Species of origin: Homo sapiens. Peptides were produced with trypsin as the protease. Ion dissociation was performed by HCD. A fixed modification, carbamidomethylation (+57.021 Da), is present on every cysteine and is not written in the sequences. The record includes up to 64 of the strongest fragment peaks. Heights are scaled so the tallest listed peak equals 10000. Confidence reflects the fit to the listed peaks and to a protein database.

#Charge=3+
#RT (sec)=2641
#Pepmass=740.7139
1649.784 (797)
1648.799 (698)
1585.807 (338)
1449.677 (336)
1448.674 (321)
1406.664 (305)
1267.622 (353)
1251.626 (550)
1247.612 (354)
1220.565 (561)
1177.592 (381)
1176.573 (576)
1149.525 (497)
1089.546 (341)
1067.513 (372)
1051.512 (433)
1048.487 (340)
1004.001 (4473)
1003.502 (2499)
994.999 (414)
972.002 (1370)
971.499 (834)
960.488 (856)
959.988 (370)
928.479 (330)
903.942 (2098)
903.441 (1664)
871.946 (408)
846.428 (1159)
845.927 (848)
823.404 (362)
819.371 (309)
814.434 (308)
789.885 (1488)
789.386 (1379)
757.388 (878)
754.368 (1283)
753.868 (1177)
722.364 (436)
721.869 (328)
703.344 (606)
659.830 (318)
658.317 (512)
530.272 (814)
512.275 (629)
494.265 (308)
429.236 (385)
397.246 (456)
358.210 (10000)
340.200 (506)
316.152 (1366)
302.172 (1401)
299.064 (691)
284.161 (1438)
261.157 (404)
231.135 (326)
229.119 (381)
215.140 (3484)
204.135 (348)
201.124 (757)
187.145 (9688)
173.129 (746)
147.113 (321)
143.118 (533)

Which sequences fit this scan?
TLSLDLATSAASGM(+15.99)KVQGDPGGK - 0.99

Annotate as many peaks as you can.
147.113 y1
204.135 y2
261.157 y3
358.210 y4
658.317 y7
757.388 y8
1089.546 y11
1176.573 y12
1247.612 y13
659.830 y14++
703.344 y15++
753.868 y16++
789.386 y17++
903.441 y19++
959.988 y20++
1003.502 y21++
215.140 b2
302.172 b3
340.200 y4-H2O
721.869 y16-CH4SO++
971.499 y21-CH4SO++
284.161 b3-H2O
397.246 b4-H2O
512.275 b5-H2O
187.145 a2
173.129 internal-LS-CO
201.124 internal-LS
229.119 internal-LD
316.152 internal-SLD
429.236 internal-LSLD
722.364 y16-CH4SO++ iso1
754.368 y16++ iso1
789.885 y17++ iso1
903.942 y19++ iso1
972.002 y21-CH4SO++ iso1
1004.001 y21++ iso1